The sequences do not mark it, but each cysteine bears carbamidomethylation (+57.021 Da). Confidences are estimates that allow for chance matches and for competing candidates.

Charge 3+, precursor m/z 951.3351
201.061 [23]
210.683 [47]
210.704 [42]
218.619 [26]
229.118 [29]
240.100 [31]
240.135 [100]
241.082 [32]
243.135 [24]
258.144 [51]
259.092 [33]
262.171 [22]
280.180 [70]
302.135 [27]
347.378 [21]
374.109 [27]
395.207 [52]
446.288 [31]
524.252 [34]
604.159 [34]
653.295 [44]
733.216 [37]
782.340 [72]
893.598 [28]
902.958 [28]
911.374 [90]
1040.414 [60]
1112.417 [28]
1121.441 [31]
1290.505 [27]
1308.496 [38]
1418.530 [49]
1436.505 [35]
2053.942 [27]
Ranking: {"VSALEEDM[Oxidation]DDVES[Phospho]S[Phospho]EEEEEEDEK[Label:2H(4)]": "highly likely"}
PTMs: oxidation on M8, phosphorylation on S13, phosphorylation on S14 and a SILAC label on K23
Molecular formula: C105H160[2H]4N24O62P2S
Calculated monoisotopic mass: 2850.9865 Da
Intensity explained: 55%
Backbone bonds with an ion: 9 of 22
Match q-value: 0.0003
Stretches of unproven order: V1-A3, L4-D10, V11-E15, E22-K23
Peak assignments: 229.118 [int(VE)], 240.135 [b3-H2O], 241.082 [int(EE-H2O)], 243.135 [int(LE)], 258.144 [b3], 259.092 [int(EE)], 262.171 [y2-H2O], 280.180 [y2], 395.207 [y3], 524.252 [y4], 653.295 [y5], 782.340 [y6], 911.374 [y7], 1040.414 [y8], 1121.441 [b10]

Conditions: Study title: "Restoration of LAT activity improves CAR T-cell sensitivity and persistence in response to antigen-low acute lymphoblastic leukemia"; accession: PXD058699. The sample under study is from Homo sapiens. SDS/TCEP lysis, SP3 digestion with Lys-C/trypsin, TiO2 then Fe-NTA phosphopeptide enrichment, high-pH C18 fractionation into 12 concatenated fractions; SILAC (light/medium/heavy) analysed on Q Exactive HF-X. Peptides were produced with trypsin as the protease. Mass spectrometer: Q Exactive HF-X. Processing: isotope clusters collapsed and converted to charge 1; other peaks left as measured.